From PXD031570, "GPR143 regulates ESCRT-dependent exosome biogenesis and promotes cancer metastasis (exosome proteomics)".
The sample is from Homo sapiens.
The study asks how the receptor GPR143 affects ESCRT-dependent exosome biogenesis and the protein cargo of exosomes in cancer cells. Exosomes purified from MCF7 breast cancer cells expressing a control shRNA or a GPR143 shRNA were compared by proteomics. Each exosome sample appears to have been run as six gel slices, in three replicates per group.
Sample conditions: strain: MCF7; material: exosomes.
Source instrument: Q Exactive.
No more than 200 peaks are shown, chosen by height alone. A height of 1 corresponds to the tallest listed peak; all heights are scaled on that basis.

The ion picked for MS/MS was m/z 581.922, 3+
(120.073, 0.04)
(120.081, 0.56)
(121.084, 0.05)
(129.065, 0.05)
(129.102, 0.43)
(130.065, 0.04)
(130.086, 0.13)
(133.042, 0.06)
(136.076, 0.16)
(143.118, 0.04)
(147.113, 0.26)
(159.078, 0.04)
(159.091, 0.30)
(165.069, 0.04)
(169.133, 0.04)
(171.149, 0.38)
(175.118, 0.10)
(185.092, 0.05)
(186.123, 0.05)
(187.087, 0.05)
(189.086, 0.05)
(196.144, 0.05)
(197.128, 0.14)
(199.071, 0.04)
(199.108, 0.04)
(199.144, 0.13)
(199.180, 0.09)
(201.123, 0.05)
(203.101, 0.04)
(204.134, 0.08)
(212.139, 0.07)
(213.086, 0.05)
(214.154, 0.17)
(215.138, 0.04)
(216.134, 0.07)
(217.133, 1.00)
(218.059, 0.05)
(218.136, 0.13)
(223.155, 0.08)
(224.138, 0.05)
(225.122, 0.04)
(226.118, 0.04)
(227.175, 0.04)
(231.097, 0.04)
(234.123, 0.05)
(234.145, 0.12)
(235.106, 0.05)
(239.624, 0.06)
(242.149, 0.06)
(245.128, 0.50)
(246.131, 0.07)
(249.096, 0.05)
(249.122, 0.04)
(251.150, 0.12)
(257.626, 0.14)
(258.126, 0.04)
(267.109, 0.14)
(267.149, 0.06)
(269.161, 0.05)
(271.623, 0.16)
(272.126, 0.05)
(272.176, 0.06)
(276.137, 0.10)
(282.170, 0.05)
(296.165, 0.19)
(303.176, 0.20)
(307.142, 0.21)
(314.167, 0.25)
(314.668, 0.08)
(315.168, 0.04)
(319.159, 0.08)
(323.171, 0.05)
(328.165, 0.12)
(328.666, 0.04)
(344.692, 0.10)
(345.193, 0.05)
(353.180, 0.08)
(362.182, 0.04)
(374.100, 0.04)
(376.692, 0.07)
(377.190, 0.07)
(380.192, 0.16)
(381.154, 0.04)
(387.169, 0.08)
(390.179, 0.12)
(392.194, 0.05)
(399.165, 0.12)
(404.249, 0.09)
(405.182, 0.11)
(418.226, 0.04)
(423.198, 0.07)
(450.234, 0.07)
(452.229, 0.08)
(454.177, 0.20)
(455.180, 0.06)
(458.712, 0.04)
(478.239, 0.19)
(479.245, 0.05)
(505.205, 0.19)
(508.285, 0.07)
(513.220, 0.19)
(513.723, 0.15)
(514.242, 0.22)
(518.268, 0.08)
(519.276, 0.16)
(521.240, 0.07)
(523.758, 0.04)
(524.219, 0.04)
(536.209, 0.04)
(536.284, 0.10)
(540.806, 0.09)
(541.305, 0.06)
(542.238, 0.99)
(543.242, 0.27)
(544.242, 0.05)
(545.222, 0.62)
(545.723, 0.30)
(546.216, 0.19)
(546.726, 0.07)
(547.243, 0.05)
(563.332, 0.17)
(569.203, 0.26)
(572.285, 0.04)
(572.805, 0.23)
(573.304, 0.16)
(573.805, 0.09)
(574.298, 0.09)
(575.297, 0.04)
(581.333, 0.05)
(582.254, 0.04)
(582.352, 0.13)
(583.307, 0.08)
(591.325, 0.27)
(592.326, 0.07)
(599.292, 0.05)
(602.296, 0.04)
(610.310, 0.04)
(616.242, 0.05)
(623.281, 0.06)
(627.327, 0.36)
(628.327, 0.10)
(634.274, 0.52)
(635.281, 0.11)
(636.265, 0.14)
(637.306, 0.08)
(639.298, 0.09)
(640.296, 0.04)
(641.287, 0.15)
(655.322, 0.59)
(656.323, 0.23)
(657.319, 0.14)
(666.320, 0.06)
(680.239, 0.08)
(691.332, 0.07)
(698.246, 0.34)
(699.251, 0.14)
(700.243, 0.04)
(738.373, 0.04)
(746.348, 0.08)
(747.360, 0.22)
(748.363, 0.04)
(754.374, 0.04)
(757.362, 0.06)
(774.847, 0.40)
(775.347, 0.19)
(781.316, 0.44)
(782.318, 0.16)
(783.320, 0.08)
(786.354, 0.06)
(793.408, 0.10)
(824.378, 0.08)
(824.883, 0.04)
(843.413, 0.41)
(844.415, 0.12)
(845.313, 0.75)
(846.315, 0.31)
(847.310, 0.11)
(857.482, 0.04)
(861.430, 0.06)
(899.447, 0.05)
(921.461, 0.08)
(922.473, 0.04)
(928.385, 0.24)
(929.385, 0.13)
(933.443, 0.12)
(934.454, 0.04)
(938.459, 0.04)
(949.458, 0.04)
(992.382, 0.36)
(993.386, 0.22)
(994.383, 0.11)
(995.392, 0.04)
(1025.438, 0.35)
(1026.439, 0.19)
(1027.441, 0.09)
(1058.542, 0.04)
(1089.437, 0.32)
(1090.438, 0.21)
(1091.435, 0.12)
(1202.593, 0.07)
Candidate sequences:
1. M(+15.99)KEHIPFFEDM(+15.99)C(+57.02)K - high
PTMs: oxidation on M1, oxidation on M11 and carbamidomethylation on C12; Molecular formula: C76H114N18O23S3; Protein: Serine incorporator 5 (SERINC5, Q86VE9); Position in protein: 62-74; Organism: Homo sapiens; Neutral mass: 1742.744 Da; Stretches of unproven order: M1-K2
Fragment annotation: 120.081 [F immonium], 121.084 [F immonium+i], 129.102 [y1-18], 130.086 [y1-17], 133.042 [C(cam) immonium], 147.113 [y1], 212.139 [b2-64], 271.623 [b4^2], 272.126 [b4^2+i], 276.137 [b2], 307.142 [y2], 319.159 [b5-18^2], 328.165 [b5^2], 328.666 [b5^2+i], 362.182 [internal EHI-18], 376.692 [b6^2], 380.192 [internal EHI], 387.169 [b3-18], 390.179 [y3-64], 392.194 [internal PFF], 405.182 [b3], 454.177 [y3], 455.180 [y3+i], 478.239 [b4-64], 479.245 [b4-64+i], 505.205 [y4-64], 508.285 [internal KEHI], 513.220 [y8-64^2], 513.723 [y8-64^2+i], 514.242 [a4], 521.240 [internal PFFE], 523.758 [b8^2], 542.238 [b4], 543.242 [b4+i], 544.242 [b4+2i], 545.222 [y8^2], 545.723 [y8^2+i], 546.216 [y8^2+2i], 546.726 [y8^2+3i], 569.203 [y4], 591.325 [b5-64], 592.326 [b5-64+i], 627.327 [a5], 628.327 [a5+i], 636.265 [internal PFFED], 637.306 [b5-18], 655.322 [b5], 656.323 [b5+i], 657.319 [b5+2i], 680.239 [y5-18], 698.246 [y5], 699.251 [y5+i], 700.243 [y5+2i], 781.316 [y6-64], 782.318 [y6-64+i], 783.320 [y6-64+2i], 845.313 [y6], 846.315 [y6+i], 847.310 [y6+2i], 899.447 [b7], 928.385 [y7-64], 929.385 [y7-64+i], 992.382 [y7], 993.386 [y7+i], 994.383 [y7+2i], 995.392 [y7+3i], 1025.438 [y8-64], 1026.439 [y8-64+i], 1027.441 [y8-64+2i], 1089.437 [y8], 1090.438 [y8+i], 1091.435 [y8+2i]